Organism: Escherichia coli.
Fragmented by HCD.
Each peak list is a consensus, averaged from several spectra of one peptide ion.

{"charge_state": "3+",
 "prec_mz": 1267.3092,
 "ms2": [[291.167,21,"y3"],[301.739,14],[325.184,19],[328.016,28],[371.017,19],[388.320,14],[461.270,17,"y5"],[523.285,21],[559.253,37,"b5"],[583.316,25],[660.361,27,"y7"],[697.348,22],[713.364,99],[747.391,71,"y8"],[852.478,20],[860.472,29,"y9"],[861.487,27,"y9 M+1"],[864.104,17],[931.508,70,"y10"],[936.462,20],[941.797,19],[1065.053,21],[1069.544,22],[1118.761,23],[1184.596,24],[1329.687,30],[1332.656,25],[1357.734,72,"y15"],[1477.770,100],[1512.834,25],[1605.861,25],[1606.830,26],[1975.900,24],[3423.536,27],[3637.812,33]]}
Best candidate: IMENALTANNNKIDAVVASN[+0.9840]DATAGGAIQALSAQGLSGK
How sure: speculative, 15%
Other contenders: IMENALTANNN[+0.9840]KIDAVVASNDATAGGAIQALSAQGLSGK (speculative, 15%); IMENALTANN[+0.9840]NKIDAVVASNDATAGGAIQALSAQGLSGK (speculative, 15%); IMENALTAN[+0.9840]NNKIDAVVASNDATAGGAIQALSAQGLSGK (speculative, 15%)
The doubt is over which residue is modified.